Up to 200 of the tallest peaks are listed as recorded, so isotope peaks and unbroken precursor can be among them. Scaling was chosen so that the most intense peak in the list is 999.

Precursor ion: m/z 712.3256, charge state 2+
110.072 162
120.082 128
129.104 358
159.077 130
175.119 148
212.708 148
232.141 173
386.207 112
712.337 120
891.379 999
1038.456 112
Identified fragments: F immonium (120.08), b2 (159.08), y1 (175.12), y2 (232.14), b5 (386.21), y9 (891.38), y10 (1038.46)
Best hit: TGVGAFPSSSDADGR
Confidence: 90%
PTMs: none
Elemental formula: C58H90N18O24
Intensity explained: 70%
Bond coverage: 5 of 14
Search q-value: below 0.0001
Measured neutral mass: 1422.637 Da
Stretches of unproven order: T1-G2, V3-A5, P7-D13

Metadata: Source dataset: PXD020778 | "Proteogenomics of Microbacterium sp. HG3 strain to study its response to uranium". organism=Microbacterium sp. Proteins were digested with trypsin. The measurements were made on Q Exactive HF.